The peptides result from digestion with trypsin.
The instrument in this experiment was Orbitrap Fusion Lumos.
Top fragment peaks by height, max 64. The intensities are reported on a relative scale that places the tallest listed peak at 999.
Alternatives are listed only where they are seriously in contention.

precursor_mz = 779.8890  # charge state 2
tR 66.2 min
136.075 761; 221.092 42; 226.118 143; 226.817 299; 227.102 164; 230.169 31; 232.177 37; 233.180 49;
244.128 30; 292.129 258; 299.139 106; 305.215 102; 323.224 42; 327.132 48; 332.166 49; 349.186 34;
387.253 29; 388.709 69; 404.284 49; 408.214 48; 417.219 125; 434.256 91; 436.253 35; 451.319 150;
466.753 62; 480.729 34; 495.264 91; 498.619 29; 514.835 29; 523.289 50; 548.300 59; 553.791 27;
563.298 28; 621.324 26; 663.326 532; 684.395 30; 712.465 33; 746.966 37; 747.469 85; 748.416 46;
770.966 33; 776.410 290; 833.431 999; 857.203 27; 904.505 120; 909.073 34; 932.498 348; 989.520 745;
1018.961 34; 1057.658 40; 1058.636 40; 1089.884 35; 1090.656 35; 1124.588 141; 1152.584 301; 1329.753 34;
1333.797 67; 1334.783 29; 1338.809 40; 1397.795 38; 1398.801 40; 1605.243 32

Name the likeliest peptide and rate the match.
* [TMTpro]-ENDLGVGYYQP 99%

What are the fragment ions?
y(2)	244.128
b(1)	434.256
b(2)	548.300
b(3)	663.326
b(4)	776.410
b(5)	833.431
b(6)	932.498
b(7)	989.520
b(8)	1152.584
y(2)-H2O	226.118
y(2)-NH3	227.102
a(4)	748.416
a(6)	904.505
a(8)	1124.588
int GY	221.092
int YQ	292.129
int YY-CO	299.139
int YY	327.132
Imm-Y	136.075
intact tag	305.215